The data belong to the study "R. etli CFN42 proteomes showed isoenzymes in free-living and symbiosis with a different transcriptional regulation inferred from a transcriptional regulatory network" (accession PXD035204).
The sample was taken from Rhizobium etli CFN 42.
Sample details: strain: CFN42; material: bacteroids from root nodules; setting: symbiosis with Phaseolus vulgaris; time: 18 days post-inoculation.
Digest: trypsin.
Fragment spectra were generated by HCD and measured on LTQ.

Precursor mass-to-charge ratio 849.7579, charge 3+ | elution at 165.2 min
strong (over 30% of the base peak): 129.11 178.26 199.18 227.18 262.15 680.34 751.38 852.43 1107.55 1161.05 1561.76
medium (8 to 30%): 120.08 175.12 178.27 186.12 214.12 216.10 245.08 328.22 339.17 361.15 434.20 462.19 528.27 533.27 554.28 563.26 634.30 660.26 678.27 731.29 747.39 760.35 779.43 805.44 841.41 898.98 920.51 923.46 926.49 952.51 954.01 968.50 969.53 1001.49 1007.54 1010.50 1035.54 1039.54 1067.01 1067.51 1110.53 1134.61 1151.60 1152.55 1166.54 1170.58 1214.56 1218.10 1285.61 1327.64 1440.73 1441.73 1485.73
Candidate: LLTSMFGVHPDELPSATAFVGDSR [firm]
Modified residues: none; Chemical formula: C113H175N29O36S; Calculated mass: 2546.2475 Da; Precursor error: +1.7 ppm; Explained intensity: 57%; Bonds covered: 16 of 23; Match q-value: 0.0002; Protein's organism: Rhizobium etli
Peaks accounted for: 120.08 -> F immonium, 175.12 -> y(1), 199.18 -> a(2), 227.18 -> b(2), 245.08 -> int(DE), 262.15 -> y(2), 328.22 -> b(3), 434.20 -> y(4), 533.27 -> y(5), 554.28 -> y(11)++, 680.34 -> y(6), 751.38 -> y(7), 841.41 -> y(16)-NH3++, 852.43 -> y(8), 923.46 -> y(9), 968.50 -> b(9)-H2O, 1001.49 -> y(19)++, 1010.50 -> y(10), 1067.01 -> y(20)++, 1067.51 -> y(20)++ isotope, 1107.55 -> y(11), 1110.53 -> y(21)++, 1152.55 -> y(22)-NH3++, 1161.05 -> y(22)++, 1327.64 -> b(12), 1440.73 -> b(13), 1441.73 -> b(13) isotope, 1561.76 -> y(15)